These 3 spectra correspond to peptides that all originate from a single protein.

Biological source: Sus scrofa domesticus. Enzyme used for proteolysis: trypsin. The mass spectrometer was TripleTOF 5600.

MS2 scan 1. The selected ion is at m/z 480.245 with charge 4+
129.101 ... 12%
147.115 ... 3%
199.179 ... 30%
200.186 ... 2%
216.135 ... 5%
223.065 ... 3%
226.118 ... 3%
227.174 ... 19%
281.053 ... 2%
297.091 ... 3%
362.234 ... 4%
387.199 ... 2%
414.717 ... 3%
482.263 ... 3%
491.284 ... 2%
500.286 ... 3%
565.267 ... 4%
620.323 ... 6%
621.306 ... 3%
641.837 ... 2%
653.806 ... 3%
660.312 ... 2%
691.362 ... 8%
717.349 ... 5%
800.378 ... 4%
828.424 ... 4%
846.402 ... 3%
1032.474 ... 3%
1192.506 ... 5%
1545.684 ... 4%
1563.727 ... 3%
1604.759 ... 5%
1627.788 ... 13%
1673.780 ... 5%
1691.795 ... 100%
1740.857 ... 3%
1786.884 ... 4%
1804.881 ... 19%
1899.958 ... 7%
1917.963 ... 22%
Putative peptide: LLSGNKLC(+57.02)GM(+15.99)HAEESKK
Estimated probability: 99%
Next best: none close
Matched peaks:
1691.80  y15
199.18  a2
1917.96  precursor
227.17  b2
1804.88  y16
1627.79  y15-CH4SO
129.10  y1-H2O
691.36  y6
620.32  y5
1673.78  y15-H2O
1604.76  y14
1192.51  y10
717.35  y12++
216.14  int SK
828.42  y7
362.23  y3
1786.88  y16-H2O
846.40  y15++
414.72  y7++
1032.47  y9
147.12  y1
491.28  y4
387.20  int SGNK

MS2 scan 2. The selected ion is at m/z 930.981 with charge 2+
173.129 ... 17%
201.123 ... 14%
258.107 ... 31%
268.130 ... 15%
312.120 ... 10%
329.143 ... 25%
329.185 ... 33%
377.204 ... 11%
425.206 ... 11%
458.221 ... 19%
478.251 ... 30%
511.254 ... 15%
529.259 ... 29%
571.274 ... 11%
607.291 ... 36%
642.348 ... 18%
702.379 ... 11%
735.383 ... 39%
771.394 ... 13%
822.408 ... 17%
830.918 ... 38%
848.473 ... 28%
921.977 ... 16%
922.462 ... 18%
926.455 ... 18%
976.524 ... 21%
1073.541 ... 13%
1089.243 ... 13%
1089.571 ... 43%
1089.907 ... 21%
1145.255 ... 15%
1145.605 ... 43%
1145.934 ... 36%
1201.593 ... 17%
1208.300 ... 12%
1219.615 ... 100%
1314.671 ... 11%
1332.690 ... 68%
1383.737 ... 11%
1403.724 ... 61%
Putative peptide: SLQEALENQLKETTEK
Estimated probability: 99%
Next best: none close
Matched peaks:
1219.62  y10
1332.69  y11
1403.72  y12
735.38  y6
830.92  y14++
607.29  y5
329.19  b3
258.11  int QE
478.25  y4
529.26  b5
848.47  y7
329.14  int QEA
976.52  y8
458.22  b4
642.35  b6
922.46  precursor-NH3++
173.13  a2
822.41  y14-NH3++
1201.59  y10-H2O
921.98  precursor-H2O++
511.25  b5-H2O
201.12  b2
771.39  b7
1073.54  y9-NH3
1314.67  y11-H2O
702.38  y12++
377.20  y3
1383.74  b12

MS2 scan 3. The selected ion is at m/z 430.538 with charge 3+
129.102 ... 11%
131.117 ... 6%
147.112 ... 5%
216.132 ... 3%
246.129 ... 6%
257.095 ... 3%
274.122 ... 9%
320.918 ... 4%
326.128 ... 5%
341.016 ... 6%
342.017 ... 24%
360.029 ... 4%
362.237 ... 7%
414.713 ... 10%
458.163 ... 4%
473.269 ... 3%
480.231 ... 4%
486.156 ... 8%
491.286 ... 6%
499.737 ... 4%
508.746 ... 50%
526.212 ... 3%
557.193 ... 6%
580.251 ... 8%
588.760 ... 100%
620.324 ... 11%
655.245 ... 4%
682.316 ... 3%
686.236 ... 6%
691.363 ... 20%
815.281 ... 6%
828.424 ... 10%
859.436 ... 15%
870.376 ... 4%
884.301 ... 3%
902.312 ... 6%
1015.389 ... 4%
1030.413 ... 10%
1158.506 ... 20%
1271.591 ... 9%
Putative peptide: LC(+57.02)GMHAEESKK
Estimated probability: 99%
Next best: none close
Matched peaks:
588.76  y10++
508.75  y9++
1158.51  y10-H2O
691.36  y6
620.32  y5
129.10  y1-H2O
414.71  y7++
828.42  y7
274.12  b2
486.16  int C(+57.02)GMH
580.25  y10-NH3++
362.24  y3
491.29  y4
246.13  a2
147.11  y1
326.13  int GMH
499.74  y9-H2O++
1015.39  b9
480.23  y8++
216.13  int SK
473.27  y4-H2O

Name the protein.
Leucine zipper protein 2 (LUZP2, A0A8D0WZU1).

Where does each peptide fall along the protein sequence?
SLQEALENQLKETTEK (89-104), LLSGNKLCGMHAEESKK (140-156), LCGMHAEESKK (146-156).

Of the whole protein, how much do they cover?
The covered part amounts to 33 of 344 residues (10%).